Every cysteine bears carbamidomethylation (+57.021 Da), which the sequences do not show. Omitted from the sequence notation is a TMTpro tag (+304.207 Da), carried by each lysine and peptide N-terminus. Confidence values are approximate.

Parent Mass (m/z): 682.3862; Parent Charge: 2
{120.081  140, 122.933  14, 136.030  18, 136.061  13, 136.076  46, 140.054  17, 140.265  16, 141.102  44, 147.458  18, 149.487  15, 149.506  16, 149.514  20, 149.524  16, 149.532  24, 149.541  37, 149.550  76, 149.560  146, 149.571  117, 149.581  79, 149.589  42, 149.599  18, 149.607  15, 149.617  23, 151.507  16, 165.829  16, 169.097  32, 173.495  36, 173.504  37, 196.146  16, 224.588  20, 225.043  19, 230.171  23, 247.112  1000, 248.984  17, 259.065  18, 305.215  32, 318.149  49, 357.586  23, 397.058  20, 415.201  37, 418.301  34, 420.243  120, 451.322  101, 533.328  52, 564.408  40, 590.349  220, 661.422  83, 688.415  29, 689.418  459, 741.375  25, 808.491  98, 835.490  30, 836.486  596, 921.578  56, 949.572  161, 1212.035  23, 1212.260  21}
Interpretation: DLGVFIPAPM, near certain
Chemical formula: C58[13C]7H103N11[15N]2O16S | Calculated monoisotopic mass: 1362.7542 Da | Precursor mass error: +2.7 ppm | Intensity explained: 70% | Bond coverage: 8 of 9 | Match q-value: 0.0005 | Protein match: Eukaryotic translation initiation factor 4 gamma 2 (Eif4g2, Q62448) | Position in protein: 333-342 | Organism: Mus musculus | Precursor neutral mass: 1362.758 Da | Termini: one end was not made by the enzyme | Order taken from the database: P9-M10
Annotated peaks:
mz,ion
120.08,imm(F)
141.10,internal PA-CO
169.10,internal PA
247.11,y2
305.22,intact tag
318.15,y3
415.20,y4
420.24,b1
533.33,b2
590.35,b3
661.42,a4
689.42,b4
808.49,a5
836.49,b5
921.58,a6
949.57,b6

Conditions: Sample species: Mus musculus. Peptides were generated by digestion with trypsin. MS instrument: Orbitrap Fusion | fragmentation: HCD.